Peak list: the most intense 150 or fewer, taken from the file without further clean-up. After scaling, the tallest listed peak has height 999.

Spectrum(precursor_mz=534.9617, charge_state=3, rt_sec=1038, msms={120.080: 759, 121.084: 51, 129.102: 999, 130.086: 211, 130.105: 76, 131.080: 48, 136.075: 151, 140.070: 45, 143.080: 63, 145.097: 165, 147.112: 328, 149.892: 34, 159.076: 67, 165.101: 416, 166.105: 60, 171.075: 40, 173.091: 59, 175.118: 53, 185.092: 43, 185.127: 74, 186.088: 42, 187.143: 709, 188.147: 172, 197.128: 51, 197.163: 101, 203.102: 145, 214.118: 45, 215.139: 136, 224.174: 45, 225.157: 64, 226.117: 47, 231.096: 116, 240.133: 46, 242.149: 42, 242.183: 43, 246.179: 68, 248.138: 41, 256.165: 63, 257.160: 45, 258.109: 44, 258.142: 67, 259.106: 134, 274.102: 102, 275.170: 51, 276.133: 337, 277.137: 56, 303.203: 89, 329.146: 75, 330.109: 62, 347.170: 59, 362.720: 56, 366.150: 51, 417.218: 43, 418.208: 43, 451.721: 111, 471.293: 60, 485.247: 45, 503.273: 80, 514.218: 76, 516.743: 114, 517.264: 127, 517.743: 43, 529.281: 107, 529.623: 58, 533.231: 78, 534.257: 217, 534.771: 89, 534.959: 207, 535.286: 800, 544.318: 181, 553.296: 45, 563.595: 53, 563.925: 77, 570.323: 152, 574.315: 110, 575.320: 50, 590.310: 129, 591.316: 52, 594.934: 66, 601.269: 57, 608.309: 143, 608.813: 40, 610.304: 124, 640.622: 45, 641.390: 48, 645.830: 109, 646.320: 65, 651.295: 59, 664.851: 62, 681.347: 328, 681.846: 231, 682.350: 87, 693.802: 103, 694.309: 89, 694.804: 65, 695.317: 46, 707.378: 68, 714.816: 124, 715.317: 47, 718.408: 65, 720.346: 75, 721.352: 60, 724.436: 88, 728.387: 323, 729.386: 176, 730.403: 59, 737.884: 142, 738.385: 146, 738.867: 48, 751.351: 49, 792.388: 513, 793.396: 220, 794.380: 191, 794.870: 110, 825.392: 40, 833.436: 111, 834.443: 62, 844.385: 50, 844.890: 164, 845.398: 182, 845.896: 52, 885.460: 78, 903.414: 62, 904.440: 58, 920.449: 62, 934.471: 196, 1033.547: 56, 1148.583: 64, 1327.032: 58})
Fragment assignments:
* 147.112 = y1
* 275.170 = y2
* 503.273 = y4
* 590.310 = y5
* 718.408 = y6
* 833.436 = y7
* 417.218 = y7²⁺
* 934.471 = y8
* 1033.547 = y9
* 1148.583 = y10
* 610.304 = y11²⁺
* 645.830 = y12²⁺
* 681.347 = y13²⁺
* 737.884 = y14²⁺
* 242.183 = b2
* 570.323 = b6
* 885.460 = b9
* 608.309 = b12²⁺
* 664.851 = b13²⁺
* 129.102 = y1-H2O
* 130.086 = y1-NH3
* 257.160 = y2-H2O
* 258.142 = y2-NH3
* 224.174 = b2-H2O
* 225.157 = b2-NH3
* 553.296 = b6-NH3
* 529.281 = precursor-NH3³⁺
* 534.959 = precursor³⁺
* 214.118 = int. AAA
* 256.165 = int. LAA
* 258.109 = int. AAD
* 329.146 = int. AAAD
* 130.105 = y1-H2O+i
* 591.316 = y5+i
* 608.813 = b12²⁺+i
* 681.846 = y13²⁺+i
* 682.350 = y13²⁺+2i
* 738.385 = y14²⁺+i
* 834.443 = y7+i
Peptide call: KLAAADVTDKSDIQK
Confidence: 99%
Modifications: none | Formula: C68H119N19O25 | Calculated mass: 1601.8625 Da | Matched intensity: 32% | Backbone bonds with an ion: 14 of 14

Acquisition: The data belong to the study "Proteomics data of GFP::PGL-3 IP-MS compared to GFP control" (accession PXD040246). Biological source: Caenorhabditis elegans. Sample details: material: embryos; treatment: heat stress (26 °C); extract: GFP-Trap immunoprecipitation. enzyme=trypsin. Mass spectrometer: Orbitrap Exploris 480. Fragmentation method: HCD.